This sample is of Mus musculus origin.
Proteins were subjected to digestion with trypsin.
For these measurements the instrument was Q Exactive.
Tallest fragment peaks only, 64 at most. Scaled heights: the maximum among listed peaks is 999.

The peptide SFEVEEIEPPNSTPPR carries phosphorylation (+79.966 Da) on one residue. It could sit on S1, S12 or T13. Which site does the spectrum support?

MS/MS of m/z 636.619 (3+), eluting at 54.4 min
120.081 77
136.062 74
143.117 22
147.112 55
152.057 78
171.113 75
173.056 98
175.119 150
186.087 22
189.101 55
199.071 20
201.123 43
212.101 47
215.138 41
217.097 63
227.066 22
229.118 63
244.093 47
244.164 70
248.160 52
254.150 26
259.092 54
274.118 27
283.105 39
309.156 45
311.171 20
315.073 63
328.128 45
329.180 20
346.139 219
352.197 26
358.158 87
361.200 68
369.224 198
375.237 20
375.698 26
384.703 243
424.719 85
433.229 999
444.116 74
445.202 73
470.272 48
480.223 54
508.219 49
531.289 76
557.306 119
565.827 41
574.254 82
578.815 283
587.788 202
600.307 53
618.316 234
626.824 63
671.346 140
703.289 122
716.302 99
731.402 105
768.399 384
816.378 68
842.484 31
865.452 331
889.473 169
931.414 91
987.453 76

Fits S1, not S12: y8^2+ at 433.229, y7 at 768.399 and y8 at 865.452. It is S1, and not T13, that fits y8^2+ at 433.229, y7 at 768.399 and y8 at 865.452. The modification lies on S1, hence S(ph)FEVEEIEPPNSTPPR.

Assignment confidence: 99%
Ions assigned:
433.229  y8^2+
768.399  y7
865.452  y8
384.703  y7^2+
346.139  b3-H3PO4
369.224  y3
175.119  y1
671.346  y6
703.289  b6-H3PO4
557.306  y5
358.158  int(EVE)
424.719  y8-NH3^2+
574.254  b5-H3PO4
120.081  imm. F
444.116  b3
816.378  b7-H3PO4
217.097  b2-H3PO4
229.118  int(EV)
315.073  b2
259.092  int(EE)
470.272  y4
212.101  int(PN)
309.156  int(PPN)
201.123  int(EV-CO)
352.197  y3-NH3
375.698  y7-H2O^2+